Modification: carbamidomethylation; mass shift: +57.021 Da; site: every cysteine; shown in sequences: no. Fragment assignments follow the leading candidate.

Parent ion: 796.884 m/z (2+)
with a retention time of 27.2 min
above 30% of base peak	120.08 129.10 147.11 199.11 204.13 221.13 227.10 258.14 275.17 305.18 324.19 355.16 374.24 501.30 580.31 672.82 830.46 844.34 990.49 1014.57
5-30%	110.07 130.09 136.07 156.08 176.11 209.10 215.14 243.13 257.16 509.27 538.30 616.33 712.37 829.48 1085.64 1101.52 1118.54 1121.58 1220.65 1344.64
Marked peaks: 120.08 is immonium F | 129.10 is y1-18 | 130.09 is y1-17 | 147.11 is y1 | 199.11 is TP internal | 204.13 is y2 | 215.14 is TI internal | 221.13 is a2 | 227.10 is PE internal | 258.14 is VTG internal | 305.18 is y3 | 355.16 is PEQ internal | 501.30 is y5 | 672.82 is y12^2+ | 830.46 is y8 | 990.49 is y9 | 1101.52 is y10-17 | 1118.54 is y10 | 1344.64 is y12
Peptide candidates:
1) FTPEQCTIDPVTGK	confident
Mods: only the fixed ones | Elemental formula: C69H109N17O24S | Calculated monoisotopic mass: 1591.7552 Da | Order taken from the database: F1-T2, P3-E4, T7-D9, P10-V11

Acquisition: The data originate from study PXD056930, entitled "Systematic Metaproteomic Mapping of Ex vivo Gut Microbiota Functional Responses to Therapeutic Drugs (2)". Recorded for this sample: organism: human gut metagenome; material: feces (ex vivo cultured gut microbiota). Proteins were subjected to digestion with trypsin. For these measurements the instrument was Orbitrap Exploris 480 and fragmentation was done by HCD.